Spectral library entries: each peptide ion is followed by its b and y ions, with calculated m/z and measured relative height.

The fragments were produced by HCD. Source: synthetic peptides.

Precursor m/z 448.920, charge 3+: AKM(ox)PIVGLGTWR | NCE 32
175.119|130 y1;
200.139|90 b2;
231.627|20 y3^2;
260.137|20 y4^2;
279.159|20 b5^2;
316.679|10 y5^2;
347.175|90 b3;
361.198|120 y2;
444.228|60 b4;
462.246|110 y3;
519.267|999 y4;
557.312|210 b5;
632.352|140 y5;
656.380|30 b6;
689.373|689 y6;
713.401|120 b7;
788.441|180 y7

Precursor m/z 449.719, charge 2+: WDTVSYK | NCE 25
147.113|150 y1;
302.114|140 b2;
310.176|130 y2;
397.208|240 y3;
403.161|30 b3;
496.277|170 y4;
597.324|639 y5;
712.351|999 y6

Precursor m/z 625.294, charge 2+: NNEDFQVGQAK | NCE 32
147.113|140 y1;
218.150|320 y2;
229.093|360 b2;
346.208|90 y3;
358.136|140 b3;
403.230|999 y4;
473.163|70 b4;
502.298|609 y5;
620.231|20 b5;
630.357|270 y6;
748.290|10 b6;
777.425|390 y7;
892.452|420 y8;
1021.495|200 y9;
1135.538|20 y10

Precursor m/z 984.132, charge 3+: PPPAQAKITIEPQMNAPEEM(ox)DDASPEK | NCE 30
147.113|80 y1;
195.113|150 b2;
363.203|80 b4;
373.208|430 y3;
460.240|140 y4;
491.261|160 b5;
509.308|20 b10^2;
531.277|160 y5;
562.298|130 b6;
573.830|140 b11^2;
622.356|120 b12^2;
632.256|529 y11^2;
646.304|90 y6;
667.774|100 y12^2;
686.385|160 b13^2;
690.393|140 b7;
751.905|120 b14^2;
761.331|80 y7;
803.477|130 b8;
808.927|180 b15^2;
844.445|290 b16^2;
902.872|330 y16^2;
904.525|100 b9;
908.367|40 y8;
1017.609|140 b10;
1037.409|90 y9;
1146.652|669 b11;
1166.452|90 y10;
1263.505|999 y11;
1334.542|200 y12;
1371.763|40 b13;
1378.641|40 y25^2;
1448.585|210 y13;
1579.625|40 y14;
1804.736|30 y16

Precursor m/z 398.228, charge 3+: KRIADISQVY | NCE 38
182.081|959 y1;
281.150|30 y2;
285.203|60 b2;
292.679|280 b5^2;
349.221|90 b6^2;
392.737|80 b7^2;
398.287|20 b3;
456.767|20 b8^2;
469.325|90 b4;
584.352|999 b5;
697.436|200 b6;
784.468|130 b7;
912.526|160 b8

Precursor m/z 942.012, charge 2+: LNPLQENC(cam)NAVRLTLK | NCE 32
147.113|89 y1;
228.134|357 b2;
260.197|196 y2;
325.187|161 b3;
361.245|71 y3;
438.271|54 b4;
474.329|54 y4;
566.330|18 b5;
630.430|143 y5;
695.372|18 b6;
723.380|89 y12^2;
729.498|71 y6;
779.922|54 y13^2;
800.535|54 y7;
828.448|999 y14^2;
885.470|89 y15^2;
914.578|71 y8;
1074.609|107 y9;
1188.652|268 y10;
1317.694|339 y11;
1409.695|18 b12;
1445.753|268 y12;
1558.837|54 y13;
1655.890|107 y14

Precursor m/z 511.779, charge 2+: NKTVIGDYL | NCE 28
132.102|493 y1;
243.145|186 b2;
295.165|466 y2;
344.193|67 b3;
364.701|107 b7^2;
443.261|213 b4;
467.214|40 y4;
556.345|280 b5;
580.298|107 y5;
613.367|53 b6;
728.394|999 b7;
780.414|27 y7;
891.457|413 b8

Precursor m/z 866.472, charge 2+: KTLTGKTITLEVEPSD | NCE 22
221.077|50 y2;
318.130|999 y3;
343.234|10 b3;
447.172|140 y4;
546.241|30 y5;
593.856|20 b11^2;
629.398|40 b6;
643.390|50 b12^2;
675.283|40 y6;
707.911|350 b13^2;
756.438|80 b14^2;
788.367|20 y7;
799.954|90 b15^2;
843.530|60 b8;
889.415|30 y8;
944.578|20 b9;
1057.662|70 b10;
1186.704|60 b11;
1285.773|120 b12;
1414.815|450 b13

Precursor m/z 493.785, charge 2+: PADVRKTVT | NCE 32
120.066|210 y1;
169.097|410 b2;
219.134|110 y2;
284.124|370 b3;
334.198|50 b6^2;
352.227|170 y6^2;
383.193|30 b4;
384.722|330 b7^2;
409.740|100 y7^2;
434.256|999 b8^2;
445.259|220 y8^2;
448.277|40 y4;
539.294|50 b5;
604.378|120 y5;
667.389|200 b6;
703.446|779 y6;
768.436|180 b7;
818.473|899 y7;
867.505|120 b8;
889.510|999 y8

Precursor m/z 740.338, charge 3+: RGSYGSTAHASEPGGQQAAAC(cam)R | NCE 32
175.119|30 y1;
335.150|20 y2;
406.187|50 y3;
459.215|639 b9^2;
459.714|170 y9^2;
477.224|60 y4;
494.733|390 b10^2;
508.241|400 y10^2;
538.249|300 b11^2;
548.261|80 y5;
602.771|480 b12^2;
651.297|50 b13^2;
651.796|20 y13^2;
676.320|70 y6;
679.808|10 b14^2;
708.319|40 b15^2;
709.326|50 b7;
720.326|80 y14^2;
772.348|40 b16^2;
780.363|460 b8;
804.378|20 y7;
836.377|50 b17^2;
861.400|60 y8;
871.896|20 b18^2;
907.414|10 b19^2;
917.422|80 b9;
918.421|160 y9;
988.460|30 b10;
1015.474|999 y10;
1075.492|20 b11;
1144.516|110 y11;
1204.534|180 b12;
1231.548|250 y12;
1302.586|170 y13

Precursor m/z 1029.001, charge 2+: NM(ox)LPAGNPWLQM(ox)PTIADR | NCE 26
175.119|91 y1;
262.086|999 b2;
290.146|136 y2;
361.183|363 y3;
375.170|726 b3;
672.367|726 y6;
714.324|409 b7;
819.403|272 y7;
841.920|954 y15^2;
898.462|409 y16^2;
947.461|318 y8;
1060.546|182 y9;
1110.540|91 b10;
1343.678|636 y11;
1457.721|91 y12;
1514.742|45 y13;
1682.832|227 y15

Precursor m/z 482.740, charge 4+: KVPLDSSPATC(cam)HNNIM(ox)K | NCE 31
147.113|130 y1;
228.171|80 b2;
294.148|130 y2;
325.223|80 b3;
401.187|599 y10^3;
407.232|40 y3;
438.307|120 b4;
466.707|70 y7^2;
517.231|160 y8^2;
552.750|260 y9^2;
553.334|190 b5;
601.276|999 y10^2;
635.318|90 y5;
640.366|140 b6;
644.792|120 y11^2;
688.308|20 y12^2;
727.398|70 b7;
772.377|90 y6;
932.408|60 y7;
1033.455|30 y8

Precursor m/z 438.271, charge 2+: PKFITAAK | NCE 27
147.113|210 y1;
218.150|90 y2;
226.155|360 b2;
289.187|50 y3;
373.223|90 b3;
389.745|140 y7^2;
390.235|180 y4;
486.307|40 b4;
503.319|160 y5;
650.387|999 y6;
658.392|40 b6;
729.429|80 b7;
778.482|250 y7

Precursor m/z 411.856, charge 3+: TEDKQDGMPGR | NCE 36
165.100|150 y3^2;
175.119|440 y1;
231.098|110 b2;
232.140|180 y2;
329.193|999 y3;
346.124|20 b3;
460.234|60 y4;
517.255|350 y5;
602.278|20 b5;
632.282|210 y6;
760.341|160 y7